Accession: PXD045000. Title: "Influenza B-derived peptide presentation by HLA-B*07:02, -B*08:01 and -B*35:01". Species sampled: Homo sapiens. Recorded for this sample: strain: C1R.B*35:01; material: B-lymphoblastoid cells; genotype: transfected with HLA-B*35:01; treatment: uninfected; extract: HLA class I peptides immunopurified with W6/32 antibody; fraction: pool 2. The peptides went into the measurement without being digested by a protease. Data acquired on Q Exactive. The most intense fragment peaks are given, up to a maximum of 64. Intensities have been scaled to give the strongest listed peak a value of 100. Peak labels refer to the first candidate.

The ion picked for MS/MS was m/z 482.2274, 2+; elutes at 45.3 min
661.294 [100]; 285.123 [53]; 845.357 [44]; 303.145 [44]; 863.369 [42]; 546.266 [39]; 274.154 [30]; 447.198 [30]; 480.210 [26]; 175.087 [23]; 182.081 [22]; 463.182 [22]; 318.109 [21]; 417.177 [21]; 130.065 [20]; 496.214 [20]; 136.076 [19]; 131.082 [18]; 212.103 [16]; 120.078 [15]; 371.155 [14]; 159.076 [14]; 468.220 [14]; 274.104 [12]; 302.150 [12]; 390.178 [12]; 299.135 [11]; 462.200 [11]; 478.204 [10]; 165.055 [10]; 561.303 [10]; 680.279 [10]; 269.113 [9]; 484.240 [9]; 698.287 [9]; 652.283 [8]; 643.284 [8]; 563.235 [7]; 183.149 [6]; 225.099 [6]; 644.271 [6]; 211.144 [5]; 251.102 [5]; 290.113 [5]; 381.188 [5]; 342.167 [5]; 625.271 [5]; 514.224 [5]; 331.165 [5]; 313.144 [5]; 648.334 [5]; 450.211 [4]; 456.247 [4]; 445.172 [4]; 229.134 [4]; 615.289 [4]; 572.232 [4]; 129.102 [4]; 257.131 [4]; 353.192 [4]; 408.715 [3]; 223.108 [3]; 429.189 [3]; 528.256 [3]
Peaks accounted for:
  182.081 y(1)
  269.113 y(2)
  480.210 y(4)
  159.076 b(2)
  274.104 b(3)
  371.155 b(4)
  484.240 b(5)
  251.102 y(2)-H2O
  462.200 y(4)-H2O
  463.182 y(4)-NH3
  131.082 a(2)
  456.247 a(5)
  136.076 imm(Y)
First choice: SADPLPNSY
Estimated confidence: almost certain, 99%
PTMs: none; Elemental formula: C42H62N10O16; Error: +5.9 ppm; Share of listed intensity explained: 20%; Bond coverage: 6 of 8; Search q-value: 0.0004; Protein: Zinc finger protein 335 (ZNF335, Q9H4Z2); Order not fixed by the main ion series: S1-A2, P6-N7